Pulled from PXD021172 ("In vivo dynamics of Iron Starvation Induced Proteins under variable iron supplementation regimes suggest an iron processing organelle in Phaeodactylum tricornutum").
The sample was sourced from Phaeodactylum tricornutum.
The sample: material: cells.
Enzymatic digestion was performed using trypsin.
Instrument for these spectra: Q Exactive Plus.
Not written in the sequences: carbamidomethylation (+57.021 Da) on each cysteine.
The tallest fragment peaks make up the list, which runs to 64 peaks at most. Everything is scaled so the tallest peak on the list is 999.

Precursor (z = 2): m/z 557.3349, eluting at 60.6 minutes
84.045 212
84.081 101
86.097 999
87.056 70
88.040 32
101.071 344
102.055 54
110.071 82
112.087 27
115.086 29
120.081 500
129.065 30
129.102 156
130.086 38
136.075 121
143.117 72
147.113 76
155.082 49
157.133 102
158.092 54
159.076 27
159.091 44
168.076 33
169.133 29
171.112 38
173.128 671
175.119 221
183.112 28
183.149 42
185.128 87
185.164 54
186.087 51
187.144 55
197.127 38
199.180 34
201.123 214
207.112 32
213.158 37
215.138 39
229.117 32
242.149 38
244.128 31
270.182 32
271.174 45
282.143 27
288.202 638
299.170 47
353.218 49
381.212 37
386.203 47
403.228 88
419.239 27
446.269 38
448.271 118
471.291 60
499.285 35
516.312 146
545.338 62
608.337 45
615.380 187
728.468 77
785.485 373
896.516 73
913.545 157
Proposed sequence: SLQGLVLDLR
Confidence in the match: firm
Next best: none
Elemental formula: C49H88N14O15
Share of listed intensity explained: 71%
Bond coverage: 8 of 9
Organism: Phaeodactylum tricornutum
Precursor neutral mass: 1112.655 Da
Residues whose order the peaks leave open: S1-L2
Ions assigned: Imm-Q-NH3 = 84.045 | Imm-L/I = 86.097 | Imm-D = 88.040 | Imm-Q = 101.071 | Imm-R-NH3 = 112.087 | internal GL-CO = 143.117 | y1-NH3 = 158.092 | internal GL = 171.112 | a2 = 173.128 | y1 = 175.119 | b2-H2O = 183.112 | internal LV-CO = 185.164 | internal QG = 186.087 | b2 = 201.123 | internal LV = 213.158 | internal LD = 229.117 | internal LQ = 242.149 | internal GLV = 270.182 | y2-NH3 = 271.174 | y2 = 288.202 | internal LQG = 299.170 | b4 = 386.203 | y3 = 403.228 | y8-H2O²⁺ = 448.271 | a5 = 471.291 | b5 = 499.285 | y4 = 516.312 | y5 = 615.380 | y6 = 728.468 | y7 = 785.485 | y8-NH3 = 896.516 | y8 = 913.545